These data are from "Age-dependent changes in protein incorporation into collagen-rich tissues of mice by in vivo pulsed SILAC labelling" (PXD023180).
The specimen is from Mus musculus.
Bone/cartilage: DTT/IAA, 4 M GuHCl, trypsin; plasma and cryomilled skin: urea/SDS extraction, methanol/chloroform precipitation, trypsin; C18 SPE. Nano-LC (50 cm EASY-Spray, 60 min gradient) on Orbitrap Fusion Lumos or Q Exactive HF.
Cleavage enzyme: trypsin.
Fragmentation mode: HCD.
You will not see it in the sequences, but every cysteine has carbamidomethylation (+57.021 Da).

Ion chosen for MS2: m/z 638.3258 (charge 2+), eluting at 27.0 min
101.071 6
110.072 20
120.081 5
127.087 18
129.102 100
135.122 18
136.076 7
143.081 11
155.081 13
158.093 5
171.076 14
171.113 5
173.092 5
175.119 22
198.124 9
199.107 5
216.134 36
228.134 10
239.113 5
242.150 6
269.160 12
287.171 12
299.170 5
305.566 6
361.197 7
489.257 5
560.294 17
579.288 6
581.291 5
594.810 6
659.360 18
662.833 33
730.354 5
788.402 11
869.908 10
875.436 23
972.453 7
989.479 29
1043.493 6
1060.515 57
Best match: SKANSEVAQWR
Posterior probability: 0.99
Lower-ranked matches: none
Modified residues: none | Theoretical neutral mass: 1274.6367 Da | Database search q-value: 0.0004 | Measured neutral mass: 1274.637 Da | Specificity: one end was not made by the enzyme | Order taken from the database: none
Interpreted peaks:
m/z 101.071: immonium Q
m/z 158.093: y1-NH3
m/z 171.113: int. VA
m/z 175.119: y1
m/z 198.124: b2-H2O
m/z 199.107: b2-NH3
m/z 216.134: b2
m/z 269.160: b3-H2O
m/z 287.171: b3
m/z 299.170: int. VAQ
m/z 361.197: y2
m/z 489.257: y3
m/z 560.294: y4
m/z 594.810: y10++
m/z 659.360: y5
m/z 788.402: y6
m/z 875.436: y7
m/z 972.453: y8-NH3
m/z 989.479: y8
m/z 1043.493: y9-NH3
m/z 1060.515: y9